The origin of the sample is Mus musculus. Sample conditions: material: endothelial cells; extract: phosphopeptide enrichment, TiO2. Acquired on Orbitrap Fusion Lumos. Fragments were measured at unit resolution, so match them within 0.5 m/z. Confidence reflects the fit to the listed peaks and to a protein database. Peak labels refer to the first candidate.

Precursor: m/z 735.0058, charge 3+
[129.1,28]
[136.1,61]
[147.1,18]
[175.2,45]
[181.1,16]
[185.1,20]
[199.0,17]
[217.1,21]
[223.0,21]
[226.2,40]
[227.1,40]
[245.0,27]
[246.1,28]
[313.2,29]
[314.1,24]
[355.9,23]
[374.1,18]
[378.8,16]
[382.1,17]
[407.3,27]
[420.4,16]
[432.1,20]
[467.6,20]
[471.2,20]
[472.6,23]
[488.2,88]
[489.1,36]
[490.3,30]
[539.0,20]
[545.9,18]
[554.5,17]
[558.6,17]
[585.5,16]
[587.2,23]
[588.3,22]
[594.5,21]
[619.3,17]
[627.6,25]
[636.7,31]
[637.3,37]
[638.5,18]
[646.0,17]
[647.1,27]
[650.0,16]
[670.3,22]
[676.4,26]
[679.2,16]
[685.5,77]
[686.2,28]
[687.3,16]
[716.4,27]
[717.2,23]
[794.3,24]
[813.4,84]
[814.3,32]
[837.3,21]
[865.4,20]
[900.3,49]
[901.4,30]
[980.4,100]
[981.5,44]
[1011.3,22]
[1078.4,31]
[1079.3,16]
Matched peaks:
175.2,y1
488.2,y4
587.2,y5
716.4,y6
813.4,y7
407.3,y7(2+)
900.3,y8
432.1,b4
1078.4,b10
374.1,y3-NH3
471.2,y4-NH3
794.3,b8-H3PO4
865.4,b9-H3PO4
147.1,a2
489.1,y4 iso1
814.3,y7 iso1
901.4,y8 iso1
1079.3,b10 iso1
Sequences that fit:
1. SSTRPPS(+79.97)VADPQSPEVPTDR (confidence 70%)
2. S(+79.97)STRPPSVADPQSPEVPTDR (confidence 15%)
3. SS(+79.97)TRPPSVADPQSPEVPTDR (confidence 10%)
4. SST(+79.97)RPPSVADPQSPEVPTDR (confidence 5%)
These differ only in where the modification sits.
Protein match: WW domain binding protein 1-like (Wbp1l, Q8BGW2)
Species: Mus musculus